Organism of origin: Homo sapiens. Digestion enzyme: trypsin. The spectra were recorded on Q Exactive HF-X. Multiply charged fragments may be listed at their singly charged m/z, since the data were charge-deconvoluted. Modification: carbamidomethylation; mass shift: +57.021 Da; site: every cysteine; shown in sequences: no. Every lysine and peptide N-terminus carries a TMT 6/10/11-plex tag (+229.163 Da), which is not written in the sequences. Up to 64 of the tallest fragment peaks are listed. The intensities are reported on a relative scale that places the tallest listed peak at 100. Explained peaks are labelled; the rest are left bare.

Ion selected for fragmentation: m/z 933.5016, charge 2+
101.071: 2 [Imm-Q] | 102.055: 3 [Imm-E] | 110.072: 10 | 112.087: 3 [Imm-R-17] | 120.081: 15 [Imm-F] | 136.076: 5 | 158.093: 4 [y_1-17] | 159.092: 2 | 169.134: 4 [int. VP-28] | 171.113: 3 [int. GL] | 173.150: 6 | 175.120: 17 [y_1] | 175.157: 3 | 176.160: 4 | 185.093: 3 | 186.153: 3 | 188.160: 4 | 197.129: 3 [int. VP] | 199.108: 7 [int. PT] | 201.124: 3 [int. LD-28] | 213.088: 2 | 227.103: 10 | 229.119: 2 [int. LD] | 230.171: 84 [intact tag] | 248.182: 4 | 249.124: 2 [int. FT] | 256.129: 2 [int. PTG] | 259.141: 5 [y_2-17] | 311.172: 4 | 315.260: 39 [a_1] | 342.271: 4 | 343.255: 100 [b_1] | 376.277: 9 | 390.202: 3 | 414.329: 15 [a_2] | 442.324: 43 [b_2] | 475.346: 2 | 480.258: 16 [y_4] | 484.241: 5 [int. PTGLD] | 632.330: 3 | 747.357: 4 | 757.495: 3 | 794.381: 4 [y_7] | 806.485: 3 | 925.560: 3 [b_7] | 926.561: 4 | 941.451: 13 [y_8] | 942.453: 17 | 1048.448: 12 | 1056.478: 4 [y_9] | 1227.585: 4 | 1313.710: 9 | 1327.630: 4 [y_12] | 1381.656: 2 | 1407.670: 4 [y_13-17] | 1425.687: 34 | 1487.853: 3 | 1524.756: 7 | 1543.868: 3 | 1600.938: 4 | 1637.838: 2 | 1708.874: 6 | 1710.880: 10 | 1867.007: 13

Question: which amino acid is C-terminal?
Arginine, written R.

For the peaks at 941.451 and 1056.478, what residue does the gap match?
Here the gap is 115.027, a match for aspartate (D) with its residue mass of 115.027.

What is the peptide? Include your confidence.
1) LVPTGLDFGQEGFTR [0.99]